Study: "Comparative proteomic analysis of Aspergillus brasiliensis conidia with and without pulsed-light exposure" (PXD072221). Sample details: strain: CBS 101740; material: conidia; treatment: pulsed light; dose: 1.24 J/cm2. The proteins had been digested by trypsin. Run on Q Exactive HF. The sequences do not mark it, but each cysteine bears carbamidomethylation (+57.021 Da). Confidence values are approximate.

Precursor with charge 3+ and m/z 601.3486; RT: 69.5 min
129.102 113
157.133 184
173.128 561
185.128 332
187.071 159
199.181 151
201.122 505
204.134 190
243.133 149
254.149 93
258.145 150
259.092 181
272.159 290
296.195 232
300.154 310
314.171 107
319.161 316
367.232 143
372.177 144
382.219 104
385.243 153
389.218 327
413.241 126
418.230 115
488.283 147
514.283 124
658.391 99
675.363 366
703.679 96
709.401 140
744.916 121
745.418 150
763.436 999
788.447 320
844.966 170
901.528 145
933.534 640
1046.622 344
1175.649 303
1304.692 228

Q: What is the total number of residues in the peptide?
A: Length: 16 residues.

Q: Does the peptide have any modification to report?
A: None to report.

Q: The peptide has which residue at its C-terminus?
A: It is lysine (K).

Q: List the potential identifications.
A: ISIALEELGLPYKVEK - very high, 99%

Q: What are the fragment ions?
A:
y(1)-H2O+: 129.102
int IA-CO: 157.133
a(2)+: 173.128
int IA: 185.128
b(2)+: 201.122
int LE: 243.133
int SIA-H2O: 254.149
y(2)-H2O+: 258.145
int EE: 259.092
int SIA: 272.159
b(3)-H2O+: 296.195
int ELG: 300.154
int ALE: 314.171
b(4)-H2O+: 367.232
int LEE: 372.177
y(6)++: 382.219
b(4)+: 385.243
int PYK: 389.218
int PYKV: 488.283
y(12)++: 709.401
y(13)++: 744.916
y(6)-H2O+: 745.418
y(6)+: 763.436
y(15)++: 844.966
y(8)+: 933.534
y(9)+: 1046.622
y(10)+: 1175.649
y(11)+: 1304.692

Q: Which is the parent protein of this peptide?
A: Glutathione S-transferase (ASPBRDRAFT_38559, A0A1L9UWS4), residues 19 to 34.

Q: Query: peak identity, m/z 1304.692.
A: m/z 1304.692 corresponds to y(11)+, i.e. the last 11 residues (EELGLPYKVEK), charge 1+.